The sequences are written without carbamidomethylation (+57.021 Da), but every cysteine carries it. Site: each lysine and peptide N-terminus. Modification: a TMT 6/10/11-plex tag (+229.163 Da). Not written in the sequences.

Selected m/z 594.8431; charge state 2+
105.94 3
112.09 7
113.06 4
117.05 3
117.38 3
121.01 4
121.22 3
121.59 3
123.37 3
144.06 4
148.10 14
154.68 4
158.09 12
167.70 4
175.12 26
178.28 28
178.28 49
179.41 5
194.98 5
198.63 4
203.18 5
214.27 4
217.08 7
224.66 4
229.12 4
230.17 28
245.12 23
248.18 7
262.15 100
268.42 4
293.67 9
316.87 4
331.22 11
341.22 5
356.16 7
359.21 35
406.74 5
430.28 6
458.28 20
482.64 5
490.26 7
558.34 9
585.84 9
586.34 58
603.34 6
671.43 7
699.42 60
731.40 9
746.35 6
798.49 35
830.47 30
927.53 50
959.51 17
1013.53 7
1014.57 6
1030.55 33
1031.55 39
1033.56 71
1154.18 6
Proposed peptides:
- EVQIEVSR [fairly high]
Mods: only the fixed ones
Calculated monoisotopic mass: 1187.6713 Da
Matched intensity: 56%
Source protein: Netrin receptor UNC5 (UNC5B, A0A8C0N8J2)
Measured neutral mass: 1187.672 Da
Marked peaks:
112.09  R-NH3 immonium
158.09  y1-NH3
175.12  y1
229.12  int EV
230.17  tag ion
245.12  y2-NH3
262.15  y2
331.22  a1
341.22  int VQI
359.21  b1
406.74  y7-H2O²⁺
430.28  a2
458.28  b2
490.26  y4
558.34  a3
585.84  precursor-H2O²⁺
586.34  b3
603.34  y5
671.43  a4
699.42  b4
731.40  y6
830.47  y7
927.53  b6
1014.57  b7

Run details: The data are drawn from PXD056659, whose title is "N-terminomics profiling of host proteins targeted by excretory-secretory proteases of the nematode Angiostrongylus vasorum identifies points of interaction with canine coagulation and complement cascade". The study covers Canis lupus familiaris and Angiostrongylus vasorum. Sample details: material: plasma (citrate); health: healthy; tmt channels: Angiostrongylus vasorum ESP-treated and PBS control, 5 dogs each; extract: post-polymer N-terminal peptides (TAILS). Enzymatic digestion was performed using trypsin. Instrument: Orbitrap Fusion Lumos, HCD.